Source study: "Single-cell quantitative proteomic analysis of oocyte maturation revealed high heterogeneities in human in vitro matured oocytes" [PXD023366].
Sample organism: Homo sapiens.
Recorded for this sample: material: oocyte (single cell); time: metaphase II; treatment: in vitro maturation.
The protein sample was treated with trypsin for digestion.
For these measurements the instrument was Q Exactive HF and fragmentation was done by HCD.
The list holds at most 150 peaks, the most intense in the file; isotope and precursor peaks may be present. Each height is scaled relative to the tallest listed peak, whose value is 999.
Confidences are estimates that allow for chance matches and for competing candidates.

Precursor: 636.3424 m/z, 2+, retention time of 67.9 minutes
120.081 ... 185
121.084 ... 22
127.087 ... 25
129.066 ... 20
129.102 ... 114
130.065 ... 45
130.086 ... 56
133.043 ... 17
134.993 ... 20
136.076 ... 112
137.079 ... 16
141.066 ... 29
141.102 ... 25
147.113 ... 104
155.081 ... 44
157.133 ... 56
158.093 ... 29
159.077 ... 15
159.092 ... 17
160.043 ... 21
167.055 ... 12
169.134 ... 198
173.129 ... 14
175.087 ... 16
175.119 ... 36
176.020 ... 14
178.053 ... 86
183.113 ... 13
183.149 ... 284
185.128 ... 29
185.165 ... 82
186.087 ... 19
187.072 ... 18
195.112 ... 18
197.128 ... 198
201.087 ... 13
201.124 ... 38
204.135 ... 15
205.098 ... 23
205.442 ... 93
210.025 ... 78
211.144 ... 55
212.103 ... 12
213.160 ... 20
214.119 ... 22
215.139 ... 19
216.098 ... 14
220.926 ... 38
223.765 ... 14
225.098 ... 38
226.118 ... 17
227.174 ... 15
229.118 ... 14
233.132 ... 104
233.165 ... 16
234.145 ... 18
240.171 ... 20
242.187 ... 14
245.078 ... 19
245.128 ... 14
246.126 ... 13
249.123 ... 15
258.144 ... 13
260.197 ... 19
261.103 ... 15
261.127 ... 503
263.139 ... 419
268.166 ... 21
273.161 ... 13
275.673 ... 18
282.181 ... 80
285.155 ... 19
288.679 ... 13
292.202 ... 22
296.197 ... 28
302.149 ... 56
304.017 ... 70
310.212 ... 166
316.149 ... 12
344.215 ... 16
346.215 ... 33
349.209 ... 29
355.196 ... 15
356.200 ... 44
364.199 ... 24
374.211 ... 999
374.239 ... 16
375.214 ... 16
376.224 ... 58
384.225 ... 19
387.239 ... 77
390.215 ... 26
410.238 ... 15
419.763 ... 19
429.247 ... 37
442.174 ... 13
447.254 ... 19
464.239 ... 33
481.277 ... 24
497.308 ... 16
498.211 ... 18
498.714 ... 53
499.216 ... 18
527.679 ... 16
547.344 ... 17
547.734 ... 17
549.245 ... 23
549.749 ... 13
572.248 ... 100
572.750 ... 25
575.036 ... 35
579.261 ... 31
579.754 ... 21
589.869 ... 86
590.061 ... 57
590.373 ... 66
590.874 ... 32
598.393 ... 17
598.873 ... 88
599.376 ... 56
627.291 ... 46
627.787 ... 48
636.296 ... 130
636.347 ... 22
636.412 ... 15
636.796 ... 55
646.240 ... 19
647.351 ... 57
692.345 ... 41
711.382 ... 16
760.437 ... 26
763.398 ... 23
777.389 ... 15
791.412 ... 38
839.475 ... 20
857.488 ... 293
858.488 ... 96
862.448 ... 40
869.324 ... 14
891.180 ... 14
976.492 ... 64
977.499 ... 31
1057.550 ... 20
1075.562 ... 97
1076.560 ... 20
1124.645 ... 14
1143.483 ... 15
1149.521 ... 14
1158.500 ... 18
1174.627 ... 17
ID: PVVNAVIDDTTK
Probability correct: 0.90
Modifications: none | Formula: C55H94N14O20 | Mass error: -5.2 ppm | Intensity explained: 15% | Bond coverage: 10 of 11 | Protein: Dihydrolipoyllysine-residue succinyltransferase component of 2-oxoglutarate dehydrogenase complex, mitochondrial (DLST, P36957) | Peptide ends: one end was not made by the enzyme
Peak labels: a(2) at 169.134; b(2) at 197.128; y(1)-H2O at 129.102; y(1) at 147.113; y(10) at 1075.562; y(9) at 976.492; y(1)-NH3 at 130.086; y(6) at 692.345; y(8) at 862.448; y(7) at 791.412; y(4) at 464.239; y(5) at 579.261; y(9) 13C at 977.499; y(3) at 349.209; b(3) at 296.197; b(5) at 481.277; prec^2 at 636.347; y(10)-H2O at 1057.550; y(10) 13C at 1076.560; y(11) at 1174.627; b(4) at 410.238